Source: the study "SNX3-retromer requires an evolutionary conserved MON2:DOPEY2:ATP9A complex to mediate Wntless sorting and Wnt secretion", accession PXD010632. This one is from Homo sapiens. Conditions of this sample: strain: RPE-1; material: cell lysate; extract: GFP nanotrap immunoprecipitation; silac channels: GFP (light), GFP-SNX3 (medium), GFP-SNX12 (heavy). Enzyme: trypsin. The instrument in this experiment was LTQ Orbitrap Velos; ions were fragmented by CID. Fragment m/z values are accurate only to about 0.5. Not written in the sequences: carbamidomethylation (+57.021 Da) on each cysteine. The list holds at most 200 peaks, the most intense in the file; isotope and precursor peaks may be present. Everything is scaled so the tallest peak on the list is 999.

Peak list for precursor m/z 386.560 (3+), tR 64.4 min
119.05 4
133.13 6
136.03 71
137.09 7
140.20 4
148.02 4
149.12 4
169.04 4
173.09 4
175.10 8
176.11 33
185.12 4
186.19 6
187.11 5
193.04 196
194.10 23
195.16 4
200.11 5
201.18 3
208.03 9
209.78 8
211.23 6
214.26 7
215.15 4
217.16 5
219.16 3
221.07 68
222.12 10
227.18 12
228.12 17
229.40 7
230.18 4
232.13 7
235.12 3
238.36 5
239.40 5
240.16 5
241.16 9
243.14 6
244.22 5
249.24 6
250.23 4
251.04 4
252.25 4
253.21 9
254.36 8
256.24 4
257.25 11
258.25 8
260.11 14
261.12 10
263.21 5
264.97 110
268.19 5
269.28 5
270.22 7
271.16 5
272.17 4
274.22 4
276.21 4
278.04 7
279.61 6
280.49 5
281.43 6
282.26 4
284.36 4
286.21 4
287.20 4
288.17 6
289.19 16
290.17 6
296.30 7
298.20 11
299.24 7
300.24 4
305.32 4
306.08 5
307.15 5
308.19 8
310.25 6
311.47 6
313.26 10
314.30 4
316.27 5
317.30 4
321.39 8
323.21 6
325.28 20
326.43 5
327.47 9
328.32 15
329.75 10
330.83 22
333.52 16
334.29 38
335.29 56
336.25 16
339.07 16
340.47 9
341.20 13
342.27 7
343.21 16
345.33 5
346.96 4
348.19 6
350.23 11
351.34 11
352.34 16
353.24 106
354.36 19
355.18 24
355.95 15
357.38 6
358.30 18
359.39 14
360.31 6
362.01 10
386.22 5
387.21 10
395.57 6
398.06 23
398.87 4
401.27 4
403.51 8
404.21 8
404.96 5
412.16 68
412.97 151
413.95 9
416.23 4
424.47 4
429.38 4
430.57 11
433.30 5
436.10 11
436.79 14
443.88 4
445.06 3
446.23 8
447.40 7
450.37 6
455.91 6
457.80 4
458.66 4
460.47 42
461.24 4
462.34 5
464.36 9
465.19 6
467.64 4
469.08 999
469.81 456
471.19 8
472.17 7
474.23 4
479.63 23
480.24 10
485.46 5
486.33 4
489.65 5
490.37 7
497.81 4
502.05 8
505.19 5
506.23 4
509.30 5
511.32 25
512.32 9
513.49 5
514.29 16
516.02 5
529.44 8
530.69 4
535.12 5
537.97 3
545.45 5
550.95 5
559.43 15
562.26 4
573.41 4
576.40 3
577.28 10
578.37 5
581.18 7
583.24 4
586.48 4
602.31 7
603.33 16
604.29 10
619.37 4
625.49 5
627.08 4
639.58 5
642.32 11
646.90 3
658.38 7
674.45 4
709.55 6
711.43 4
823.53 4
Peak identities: 335.29 = y3 +PSK(+4.03), 355.18 = y6^2+ +K(+4.03)LE, 412.97 = y7^2+ +D, 469.08 = y8^2+ +L, 221.07 = b2 +GY, 334.29 = b3 +L, 412.16 = b7^2+, 460.47 = y8-H2O^2+, 193.04 = a2, 136.03 = imm. Y
ID: GYLDK(+4.03)LEPSK(+4.03), probability 0.98
Mods: a SILAC label on K5 and a SILAC label on K10
Molecular formula: C52H76[2H]8N12O17
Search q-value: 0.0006
Protein: ATP synthase F(1) complex subunit alpha, mitochondrial (ATP5F1A, P25705)
Position in protein: 494-503
Precursor neutral mass: 1156.658 Da
Stretches of unproven order: G1-Y2, K5-E7, P8-K10